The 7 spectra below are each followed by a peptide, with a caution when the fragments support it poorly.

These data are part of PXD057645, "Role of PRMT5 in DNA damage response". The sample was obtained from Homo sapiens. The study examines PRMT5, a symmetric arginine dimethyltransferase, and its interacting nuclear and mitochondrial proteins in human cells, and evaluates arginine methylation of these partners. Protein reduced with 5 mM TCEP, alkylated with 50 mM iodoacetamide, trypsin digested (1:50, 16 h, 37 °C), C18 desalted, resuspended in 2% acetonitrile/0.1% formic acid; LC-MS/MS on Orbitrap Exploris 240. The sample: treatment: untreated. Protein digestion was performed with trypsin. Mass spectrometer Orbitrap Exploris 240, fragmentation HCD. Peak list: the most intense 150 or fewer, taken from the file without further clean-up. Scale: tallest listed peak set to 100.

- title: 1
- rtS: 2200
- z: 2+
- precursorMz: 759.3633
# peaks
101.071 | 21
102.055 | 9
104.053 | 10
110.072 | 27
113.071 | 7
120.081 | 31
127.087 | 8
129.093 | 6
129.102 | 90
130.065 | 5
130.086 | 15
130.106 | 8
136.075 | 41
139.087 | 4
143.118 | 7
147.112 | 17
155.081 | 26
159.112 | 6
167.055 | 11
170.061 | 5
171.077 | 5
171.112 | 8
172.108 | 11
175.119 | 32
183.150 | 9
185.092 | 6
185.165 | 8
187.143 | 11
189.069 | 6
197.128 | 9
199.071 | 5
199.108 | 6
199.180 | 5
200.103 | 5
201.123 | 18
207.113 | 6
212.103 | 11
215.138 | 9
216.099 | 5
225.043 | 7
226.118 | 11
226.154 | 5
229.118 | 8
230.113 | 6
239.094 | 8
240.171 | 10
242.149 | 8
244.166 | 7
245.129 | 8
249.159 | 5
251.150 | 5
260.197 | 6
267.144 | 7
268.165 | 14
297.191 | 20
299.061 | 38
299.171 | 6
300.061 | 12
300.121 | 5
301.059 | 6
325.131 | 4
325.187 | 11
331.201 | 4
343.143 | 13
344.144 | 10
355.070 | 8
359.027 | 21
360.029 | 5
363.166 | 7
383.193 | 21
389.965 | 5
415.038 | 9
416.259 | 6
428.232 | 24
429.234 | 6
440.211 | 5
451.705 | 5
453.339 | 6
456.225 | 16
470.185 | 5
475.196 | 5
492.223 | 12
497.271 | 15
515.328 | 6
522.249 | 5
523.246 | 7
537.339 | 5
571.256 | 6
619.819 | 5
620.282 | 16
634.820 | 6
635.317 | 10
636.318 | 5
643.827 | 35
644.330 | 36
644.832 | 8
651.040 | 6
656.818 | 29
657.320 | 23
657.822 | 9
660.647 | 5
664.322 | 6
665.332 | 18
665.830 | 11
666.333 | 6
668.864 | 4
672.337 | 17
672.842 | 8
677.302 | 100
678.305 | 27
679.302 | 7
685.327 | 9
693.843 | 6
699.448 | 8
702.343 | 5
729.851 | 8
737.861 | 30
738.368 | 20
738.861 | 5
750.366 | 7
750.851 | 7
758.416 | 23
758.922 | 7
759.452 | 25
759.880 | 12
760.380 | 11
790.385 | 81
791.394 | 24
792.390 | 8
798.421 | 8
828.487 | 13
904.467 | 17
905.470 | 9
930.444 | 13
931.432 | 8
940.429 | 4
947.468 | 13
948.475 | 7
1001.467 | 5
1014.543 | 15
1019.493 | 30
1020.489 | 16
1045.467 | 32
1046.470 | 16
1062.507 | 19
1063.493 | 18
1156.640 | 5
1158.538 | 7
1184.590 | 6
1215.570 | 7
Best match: MGPGIDR[+0.9840]LGGAGMER
Confidence in the match: 90%
Matched intensity: 35%
Protein: Heterogeneous nuclear ribonucleoprotein M (HNRNPM, P52272)
Observed mass: 1516.712 Da
Order not fixed by the main ion series: P3-G4, G10-A11, G12-E14
Fragment assignments: 677.302: y7, 790.385: y8, 1045.467: y10-NH3, 175.119: y1, 656.818: y13-NH3++, 678.305: y7 isotope, 791.394: y8 isotope, 428.232: a5, 657.320: y13-NH3++ isotope, 383.193: internal PGID, 1062.507: y10, 665.332: y13++, 1046.470: y10-NH3 isotope, 620.282: y6, 456.225: b5, 268.165: internal PGI, 930.444: y9-NH3, 947.468: y9, 343.143: b4, 492.223: y4, 325.187: internal GPGI, 212.103: internal GPG, 665.830: y13++ isotope, 104.053: imm M, 102.055: imm E, 657.822: y13-NH3++ 2nd isotope, 685.327: y14-NH3++, 1215.570: y12-NH3, 750.851: p-NH3++, 948.475: y9 isotope, 679.302: y7 2nd isotope, 429.234: a5 isotope, 189.069: b2, 571.256: b6, 666.333: y13++ 2nd isotope, 299.171: internal LGGA, 693.843: y14++, 475.196: y4-NH3, 325.131: b4-H2O

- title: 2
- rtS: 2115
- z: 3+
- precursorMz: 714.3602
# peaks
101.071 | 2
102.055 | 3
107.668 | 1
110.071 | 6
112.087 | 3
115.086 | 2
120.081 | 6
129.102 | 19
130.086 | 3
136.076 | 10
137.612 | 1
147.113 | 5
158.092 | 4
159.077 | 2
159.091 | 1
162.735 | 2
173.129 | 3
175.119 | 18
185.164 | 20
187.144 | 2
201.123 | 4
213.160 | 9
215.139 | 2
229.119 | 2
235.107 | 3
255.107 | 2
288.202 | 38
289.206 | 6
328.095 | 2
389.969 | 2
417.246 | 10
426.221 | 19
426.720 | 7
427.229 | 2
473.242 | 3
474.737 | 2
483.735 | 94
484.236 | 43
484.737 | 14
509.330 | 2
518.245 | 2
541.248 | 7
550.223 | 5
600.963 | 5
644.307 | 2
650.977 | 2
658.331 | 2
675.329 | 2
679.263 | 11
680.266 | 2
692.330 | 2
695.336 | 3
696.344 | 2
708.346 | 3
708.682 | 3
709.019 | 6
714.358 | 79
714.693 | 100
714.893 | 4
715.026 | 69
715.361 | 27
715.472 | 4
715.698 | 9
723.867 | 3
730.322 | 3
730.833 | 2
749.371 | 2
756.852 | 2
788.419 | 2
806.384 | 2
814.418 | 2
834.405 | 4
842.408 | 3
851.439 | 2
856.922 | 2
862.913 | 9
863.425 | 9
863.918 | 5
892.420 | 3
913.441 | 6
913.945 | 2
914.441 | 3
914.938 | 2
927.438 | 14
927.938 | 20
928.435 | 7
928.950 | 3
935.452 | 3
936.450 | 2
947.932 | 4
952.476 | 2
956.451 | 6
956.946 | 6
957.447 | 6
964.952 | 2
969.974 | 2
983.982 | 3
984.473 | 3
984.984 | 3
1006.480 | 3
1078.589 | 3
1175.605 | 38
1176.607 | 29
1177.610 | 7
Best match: LVEAIRTNYN[+0.9840]DRYDEIR
Confidence in the match: 99%
Matched intensity: 79%
Protein: Large ribosomal subunit protein eL8 (RPL7A, P62424)
Observed mass: 2140.059 Da
Order not fixed by the main ion series: L1-V2, E3-R6, T7-Y9, Y13-D14
Fragment assignments: 714.693: p+++ isotope, 483.735: y7++, 714.358: p+++, 715.026: p+++ 2nd isotope, 484.236: y7++ isotope, 288.202: y2, 1175.605: b10, 1176.607: b10 isotope, 715.361: p+++ 3rd isotope, 185.164: a2, 927.938: b15++ isotope, 426.221: y6++, 175.119: y1, 927.438: b15++, 484.737: y7++ 2nd isotope, 417.246: y3, 136.076: imm Y, 213.160: b2, 862.913: b14++, 1177.610: b10 2nd isotope, 426.720: y6++ isotope, 928.435: b15++ 2nd isotope, 541.248: y8++, 956.946: y15-NH3++ isotope, 289.206: y2 isotope, 956.451: y15-NH3++, 957.447: y15-NH3++ 2nd isotope, 709.019: p-H2O+++ 2nd isotope, 550.223: internal YN[+0.9840]DR, 201.123: internal VE-CO, 158.092: y1-NH3, 834.405: y6-NH3, 708.346: p-H2O+++, 708.682: p-H2O+++ isotope, 102.055: imm E, 695.336: y5, 983.982: b16++, 730.322: y11++, 723.867: b12++, 112.087: imm R-NH3, 851.439: y6, 696.344: y5 isotope, 964.952: y15++, 229.119: internal VE

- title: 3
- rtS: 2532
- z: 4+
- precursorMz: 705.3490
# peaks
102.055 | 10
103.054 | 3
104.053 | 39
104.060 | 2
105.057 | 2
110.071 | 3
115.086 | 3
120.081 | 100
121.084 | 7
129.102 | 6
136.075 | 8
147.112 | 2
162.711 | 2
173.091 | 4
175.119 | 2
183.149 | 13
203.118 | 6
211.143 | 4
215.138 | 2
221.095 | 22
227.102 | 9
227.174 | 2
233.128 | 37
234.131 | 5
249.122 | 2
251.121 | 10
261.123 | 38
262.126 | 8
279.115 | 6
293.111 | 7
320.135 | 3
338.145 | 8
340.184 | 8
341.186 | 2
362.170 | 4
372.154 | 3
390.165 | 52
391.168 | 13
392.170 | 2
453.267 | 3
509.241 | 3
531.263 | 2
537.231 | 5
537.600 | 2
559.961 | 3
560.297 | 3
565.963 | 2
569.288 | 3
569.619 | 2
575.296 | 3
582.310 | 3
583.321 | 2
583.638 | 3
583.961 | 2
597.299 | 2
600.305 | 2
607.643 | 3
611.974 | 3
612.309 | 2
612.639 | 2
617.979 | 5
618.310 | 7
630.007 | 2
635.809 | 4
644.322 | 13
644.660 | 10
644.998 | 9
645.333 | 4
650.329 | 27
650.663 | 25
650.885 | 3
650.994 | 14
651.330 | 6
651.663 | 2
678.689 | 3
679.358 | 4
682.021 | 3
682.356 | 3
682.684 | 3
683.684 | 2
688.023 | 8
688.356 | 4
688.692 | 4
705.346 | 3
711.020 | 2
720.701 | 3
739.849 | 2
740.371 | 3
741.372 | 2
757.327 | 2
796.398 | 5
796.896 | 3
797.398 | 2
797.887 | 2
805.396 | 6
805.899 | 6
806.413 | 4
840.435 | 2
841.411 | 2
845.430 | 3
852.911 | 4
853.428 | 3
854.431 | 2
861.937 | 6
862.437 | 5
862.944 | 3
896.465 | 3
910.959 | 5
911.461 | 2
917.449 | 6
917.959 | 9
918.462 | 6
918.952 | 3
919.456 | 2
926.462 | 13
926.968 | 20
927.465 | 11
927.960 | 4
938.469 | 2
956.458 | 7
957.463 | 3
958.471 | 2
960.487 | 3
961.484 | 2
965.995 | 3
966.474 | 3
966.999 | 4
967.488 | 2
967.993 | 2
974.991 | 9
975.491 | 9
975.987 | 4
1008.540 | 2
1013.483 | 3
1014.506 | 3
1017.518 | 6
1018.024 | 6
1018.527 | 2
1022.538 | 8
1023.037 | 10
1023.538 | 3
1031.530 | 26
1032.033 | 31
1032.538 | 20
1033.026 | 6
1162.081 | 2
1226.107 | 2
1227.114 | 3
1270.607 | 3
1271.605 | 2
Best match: EAHFVRTN[+0.9840]GKEPELLEPIPYEFMA
Confidence in the match: 95%
Matched intensity: 78%
Protein: Large ribosomal subunit protein eL21 (RPL21, P46778)
Observed mass: 2817.367 Da
Order not fixed by the main ion series: E1-H3, F4-R6, T7-N8, K10-E11, P12-L14, P19-E21, M23-A24
Fragment assignments: 120.081: imm F, 390.165: internal PYE, 104.053: imm M, 261.123: internal PY, 233.128: internal PY-CO, 1032.033: b18++ isotope, 650.329: b17+++, 1031.530: b18++, 650.663: b17+++ isotope, 221.095: y2, 1032.538: b18++ 2nd isotope, 926.968: b16++ isotope, 650.994: b17+++ 2nd isotope, 926.462: b16++, 391.168: internal PYE isotope, 183.149: internal PI-CO, 927.465: b16++ 2nd isotope, 251.121: internal FM-CO, 102.055: a1, 1023.037: b18-H2O++ isotope, 917.959: b16-NH3++, 974.991: b17++, 227.102: internal EP, 975.491: b17++ isotope, 262.126: internal PY isotope, 340.184: internal PEL, 338.145: b3, 1022.538: b18-H2O++, 136.075: imm Y, 688.023: b18+++, 618.310: b16+++ isotope, 293.111: internal YE, 121.084: imm F isotope, 956.458: b8, 918.462: b16-NH3++ isotope, 861.937: b15++, 651.330: b17+++ 3rd isotope, 917.449: b16-H2O++, 805.899: b14++ isotope, 279.115: internal FM, 805.396: b14++, 862.437: b15++ isotope, 617.979: b16+++, 234.131: internal PY-CO isotope, 537.231: internal PYEF, 796.398: b14-H2O++, 688.356: b18+++ isotope, 688.692: b18+++ 2nd isotope, 173.091: a2, 211.143: internal PI, 927.960: b16++ 3rd isotope, 975.987: b17++ 2nd isotope, 635.809: b11++, 453.267: internal PELL, 965.995: b17-H2O++, 853.428: b15-NH3++, 705.346: p++++, 957.463: b8 isotope, 740.371: b6, 110.071: imm H, 862.944: b15++ 2nd isotope, 372.154: internal PYE-H2O, 582.310: internal PELLE, 796.896: b14-H2O++ isotope, 320.135: b3-H2O, 1023.538: b18-H2O++ 2nd isotope, 966.474: b17-NH3++, 1270.607: b11, 1013.483: b9, 739.849: b13-H2O++, 1271.605: b11 isotope, 1226.107: b21++, 757.327: y6, 797.398: b14-H2O++ 2nd isotope, 392.170: internal PYE 2nd isotope, 341.186: internal PEL isotope, 741.372: b6 isotope, 227.174: internal LL, 958.471: b8 2nd isotope, 105.057: imm M isotope

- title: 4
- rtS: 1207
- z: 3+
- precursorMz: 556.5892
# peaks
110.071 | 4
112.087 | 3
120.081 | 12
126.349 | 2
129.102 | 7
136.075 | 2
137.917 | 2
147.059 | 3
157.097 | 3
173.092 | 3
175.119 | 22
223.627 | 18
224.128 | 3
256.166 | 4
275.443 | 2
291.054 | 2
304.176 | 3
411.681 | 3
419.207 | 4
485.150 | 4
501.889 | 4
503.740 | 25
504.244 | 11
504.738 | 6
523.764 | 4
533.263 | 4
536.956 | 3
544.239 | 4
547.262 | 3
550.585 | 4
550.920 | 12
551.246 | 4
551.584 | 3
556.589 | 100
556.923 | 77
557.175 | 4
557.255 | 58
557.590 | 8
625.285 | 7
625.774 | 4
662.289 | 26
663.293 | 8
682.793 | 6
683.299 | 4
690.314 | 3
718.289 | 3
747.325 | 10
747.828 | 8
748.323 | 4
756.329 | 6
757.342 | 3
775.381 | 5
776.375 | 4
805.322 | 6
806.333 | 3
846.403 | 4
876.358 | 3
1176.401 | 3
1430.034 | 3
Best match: not identified
Observed mass: 1666.746 Da

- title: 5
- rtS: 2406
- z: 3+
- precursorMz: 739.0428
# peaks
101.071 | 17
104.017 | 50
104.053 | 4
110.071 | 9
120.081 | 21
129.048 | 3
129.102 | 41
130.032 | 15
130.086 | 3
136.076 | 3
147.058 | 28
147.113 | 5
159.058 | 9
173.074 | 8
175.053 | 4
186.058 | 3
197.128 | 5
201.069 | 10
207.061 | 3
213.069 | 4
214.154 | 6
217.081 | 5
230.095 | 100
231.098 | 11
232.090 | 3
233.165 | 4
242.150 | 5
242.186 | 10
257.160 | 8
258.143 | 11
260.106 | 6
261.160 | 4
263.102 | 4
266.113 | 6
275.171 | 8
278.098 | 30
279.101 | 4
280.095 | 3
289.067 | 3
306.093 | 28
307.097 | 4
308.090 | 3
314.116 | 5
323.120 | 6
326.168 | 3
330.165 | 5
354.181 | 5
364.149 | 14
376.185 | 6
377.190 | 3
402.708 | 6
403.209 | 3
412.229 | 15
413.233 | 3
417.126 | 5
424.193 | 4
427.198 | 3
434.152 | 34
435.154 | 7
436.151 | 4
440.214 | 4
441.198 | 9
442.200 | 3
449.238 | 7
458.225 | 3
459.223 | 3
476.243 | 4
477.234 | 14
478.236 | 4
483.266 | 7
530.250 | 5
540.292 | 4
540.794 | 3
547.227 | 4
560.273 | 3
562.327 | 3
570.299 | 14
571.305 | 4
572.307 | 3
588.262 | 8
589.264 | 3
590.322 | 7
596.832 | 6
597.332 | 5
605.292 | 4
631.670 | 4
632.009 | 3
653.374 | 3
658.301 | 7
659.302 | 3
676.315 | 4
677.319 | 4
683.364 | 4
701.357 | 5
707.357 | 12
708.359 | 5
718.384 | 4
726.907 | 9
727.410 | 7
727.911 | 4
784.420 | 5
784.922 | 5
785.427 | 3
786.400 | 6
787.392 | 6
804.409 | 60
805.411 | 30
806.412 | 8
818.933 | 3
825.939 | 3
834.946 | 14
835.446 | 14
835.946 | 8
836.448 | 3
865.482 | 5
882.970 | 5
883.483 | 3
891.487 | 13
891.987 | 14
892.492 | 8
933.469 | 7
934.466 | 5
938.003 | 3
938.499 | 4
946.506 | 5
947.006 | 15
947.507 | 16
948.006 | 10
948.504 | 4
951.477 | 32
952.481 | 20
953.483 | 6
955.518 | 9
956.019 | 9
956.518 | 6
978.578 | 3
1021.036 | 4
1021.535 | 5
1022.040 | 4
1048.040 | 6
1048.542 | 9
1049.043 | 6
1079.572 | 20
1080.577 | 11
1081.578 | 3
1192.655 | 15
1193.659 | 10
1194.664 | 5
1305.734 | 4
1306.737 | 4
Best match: C[+71.0371]MQLTDFILKFPHSAHQK
Confidence in the match: 90%
Matched intensity: 69%
Protein: Large ribosomal subunit protein eL14 (RPL14, P50914)
Observed mass: 2214.107 Da
Order not fixed by the main ion series: none
Fragment assignments: 804.409: y7, 129.102: y1-H2O, 434.152: b3, 951.477: y8, 278.098: a2, 805.411: y7 isotope, 147.058: a1, 306.093: b2, 120.081: imm F, 1079.572: y9, 952.481: y8 isotope, 101.071: imm Q, 947.507: y16-NH3++ isotope, 1192.655: y10, 947.006: y16-NH3++, 412.229: y3, 891.987: y15++ isotope, 834.946: y14++, 477.234: internal LTDF, 835.446: y14++ isotope, 364.149: internal TDF, 570.299: y5, 891.487: y15++, 707.357: y6, 1080.577: y9 isotope, 258.143: y2-NH3, 1193.659: y10 isotope, 242.186: internal LK, 948.006: y16-NH3++ 2nd isotope, 956.019: y16++ isotope, 726.907: y12++, 955.518: y16++, 110.071: imm H, 835.946: y14++ 2nd isotope, 275.171: y2, 806.412: y7 2nd isotope, 257.160: y2-H2O, 892.492: y15++ 2nd isotope, 435.154: b3 isotope, 727.410: y12++ isotope, 933.469: y8-H2O, 483.266: y4, 658.301: internal PHSAHQ, 402.708: y7++, 786.400: y7-H2O, 953.483: y8 2nd isotope, 376.185: internal DFI, 214.154: internal QL-CO, 260.106: internal MQ, 956.518: y16++ 2nd isotope, 596.832: y10++, 784.420: y13++, 708.359: y6 isotope, 946.506: y16-H2O++, 784.922: y13++ isotope, 417.126: b3-NH3, 1194.664: y10 2nd isotope, 217.081: internal TD, 242.150: internal QL, 330.165: internal LTD, 354.181: y6++, 147.113: y1, 934.466: y8-H2O isotope, 1021.535: y17++ isotope, 882.970: y15-NH3++, 597.332: y10++ isotope, 279.101: a2 isotope, 727.911: y12++ 2nd isotope, 263.102: internal DF, 261.160: internal FI, 104.053: imm M, 424.193: internal SAHQ, 948.504: y16-NH3++ 3rd isotope, 476.243: y8++, 307.097: b2 isotope, 233.165: internal FI-CO, 1022.040: y17++ 2nd isotope, 1021.036: y17++, 571.305: y5 isotope, 1306.737: y11 isotope, 478.236: internal LTDF isotope, 540.292: y9++, 1305.734: y11, 377.190: internal DFI isotope, 836.448: y14++ 3rd isotope, 458.225: internal QLTD, 1081.578: y9 2nd isotope, 130.086: y1-NH3, 653.374: y11++, 403.209: y7++ isotope, 785.427: y13++ 2nd isotope, 659.302: internal PHSAHQ isotope, 413.233: y3 isotope, 825.939: y14-H2O++, 540.794: y9++ isotope

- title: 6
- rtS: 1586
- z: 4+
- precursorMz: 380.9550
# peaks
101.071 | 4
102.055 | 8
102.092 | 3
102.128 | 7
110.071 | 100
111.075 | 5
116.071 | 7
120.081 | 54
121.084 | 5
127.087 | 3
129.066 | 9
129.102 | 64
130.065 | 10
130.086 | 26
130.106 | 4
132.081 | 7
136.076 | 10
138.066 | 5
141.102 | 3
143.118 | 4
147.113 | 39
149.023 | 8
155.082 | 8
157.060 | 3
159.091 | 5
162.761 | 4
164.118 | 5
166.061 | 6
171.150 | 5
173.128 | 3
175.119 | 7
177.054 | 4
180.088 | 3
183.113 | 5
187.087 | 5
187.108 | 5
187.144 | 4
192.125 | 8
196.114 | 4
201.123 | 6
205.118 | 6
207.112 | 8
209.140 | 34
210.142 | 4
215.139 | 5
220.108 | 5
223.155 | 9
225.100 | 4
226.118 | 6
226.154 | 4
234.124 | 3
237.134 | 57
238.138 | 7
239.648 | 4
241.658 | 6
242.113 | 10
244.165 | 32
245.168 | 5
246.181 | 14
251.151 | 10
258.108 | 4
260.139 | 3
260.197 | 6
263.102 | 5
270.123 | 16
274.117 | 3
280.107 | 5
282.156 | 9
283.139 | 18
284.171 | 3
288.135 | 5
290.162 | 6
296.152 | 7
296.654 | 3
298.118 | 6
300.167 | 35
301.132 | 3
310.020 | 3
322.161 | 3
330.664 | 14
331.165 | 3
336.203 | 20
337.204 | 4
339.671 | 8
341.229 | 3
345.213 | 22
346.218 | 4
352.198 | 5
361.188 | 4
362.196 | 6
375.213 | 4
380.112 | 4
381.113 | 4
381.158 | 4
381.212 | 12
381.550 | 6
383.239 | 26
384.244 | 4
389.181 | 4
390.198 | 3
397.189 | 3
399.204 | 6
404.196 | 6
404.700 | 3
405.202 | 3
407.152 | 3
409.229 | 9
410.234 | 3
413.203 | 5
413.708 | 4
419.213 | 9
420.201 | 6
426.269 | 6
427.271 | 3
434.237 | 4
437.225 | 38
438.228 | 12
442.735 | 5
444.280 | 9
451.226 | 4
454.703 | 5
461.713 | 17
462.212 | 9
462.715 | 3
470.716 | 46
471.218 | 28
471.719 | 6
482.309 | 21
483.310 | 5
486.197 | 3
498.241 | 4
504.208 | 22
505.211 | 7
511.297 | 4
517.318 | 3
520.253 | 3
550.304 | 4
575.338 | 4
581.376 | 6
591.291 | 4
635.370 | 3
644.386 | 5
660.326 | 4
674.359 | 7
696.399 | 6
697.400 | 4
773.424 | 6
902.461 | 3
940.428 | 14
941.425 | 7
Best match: E[+14.0157]RHPGSFDVVHVK
Confidence in the match: 45%
Alternative assignments: ER[+14.0157]HPGSFDVVHVK 45%
The doubt is over which residue is modified.
Observed mass: 1519.791 Da
Fragment assignments for the first candidate: 110.071: imm H, 129.102: y1-H2O, 237.134: internal VH, 120.081: imm F, 470.716: b8++, 147.113: y1, 437.225: b3, 300.167: b2, 209.140: internal VH-CO, 471.218: b8++ isotope, 383.239: y3, 130.086: y1-NH3, 504.208: internal PGSFD, 482.309: y4, 336.203: internal VVH, 283.139: b2-NH3, 461.713: b8-H2O++, 330.664: b6-H2O++, 940.428: b8, 246.181: y2, 438.228: b3 isotope, 242.113: internal PGS, 282.156: b2-H2O, 462.212: b8-H2O++ isotope, 409.229: a3, 419.213: b3-H2O, 339.671: b6++, 155.082: internal PG, 192.125: y3++, 238.138: internal VH isotope, 296.152: b5++, 116.071: a1, 505.211: internal PGSFD isotope, 941.425: b8 isotope, 420.201: b3-NH3, 362.196: y10+++, 404.196: b7-H2O++, 581.376: y5, 471.719: b8++ 2nd isotope, 696.399: y6, 241.658: y4++, 121.084: imm F isotope, 263.102: internal FD, 483.310: y4 isotope, 413.203: b7++, 111.075: imm H isotope, 697.400: y6 isotope, 451.226: internal DVVH, 210.142: internal VH-CO isotope, 130.106: y1-H2O isotope, 389.181: internal PGSF, 660.326: b6-H2O, 384.244: y3 isotope, 337.204: internal VVH isotope, 413.708: b7++ isotope, 404.700: b7-H2O++ isotope, 520.253: b9++, 331.165: b6-H2O++ isotope, 405.202: b7-H2O++ 2nd isotope, 410.234: a3 isotope, 127.087: internal PG-CO, 462.715: b8-H2O++ 2nd isotope, 296.654: b5++ isotope

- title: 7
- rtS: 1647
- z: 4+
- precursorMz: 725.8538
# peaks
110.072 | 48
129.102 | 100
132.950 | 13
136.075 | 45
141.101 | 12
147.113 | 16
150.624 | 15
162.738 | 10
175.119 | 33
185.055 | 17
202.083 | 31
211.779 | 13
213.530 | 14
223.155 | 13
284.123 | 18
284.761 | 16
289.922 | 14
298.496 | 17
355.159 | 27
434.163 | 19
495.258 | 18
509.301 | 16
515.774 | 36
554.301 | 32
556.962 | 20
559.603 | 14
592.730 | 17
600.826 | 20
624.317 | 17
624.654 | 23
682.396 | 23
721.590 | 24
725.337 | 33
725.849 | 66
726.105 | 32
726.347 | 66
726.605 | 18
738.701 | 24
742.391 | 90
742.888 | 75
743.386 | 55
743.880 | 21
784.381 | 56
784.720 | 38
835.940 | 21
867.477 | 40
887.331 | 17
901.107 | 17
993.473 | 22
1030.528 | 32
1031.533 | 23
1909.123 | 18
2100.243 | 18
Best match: NSSYVHGGLDSN[+0.9840]GKPADAVYGQKEIHR
Confidence in the match: 90%
Matched intensity: 59%
Protein: Ras GTPase-activating protein-binding protein 1 (G3BP1, Q13283)
Observed mass: 2899.386 Da
Order not fixed by the main ion series: N1-S2, S3-L9, S11-N12, G13-K14, P15-D17, A18-V19, G21-Q22, E24-H26
Fragment assignments: 742.391: y13++, 742.888: y13++ isotope, 725.849: p++++, 743.386: y13++ 2nd isotope, 110.072: imm H, 136.075: imm Y, 867.477: y7, 515.774: y8++, 175.119: y1, 1030.528: y8, 554.301: y4, 726.105: p++++ isotope, 202.083: b2, 355.159: internal PADA, 721.590: p-NH3++++, 682.396: y5, 1031.533: y8 isotope, 624.654: y17+++ isotope, 993.473: y18++, 743.880: y13++ 3rd isotope, 600.826: y10++, 556.962: y15+++, 434.163: b4-H2O, 284.123: internal PAD, 495.258: y13+++, 624.317: y17+++, 185.055: b2-NH3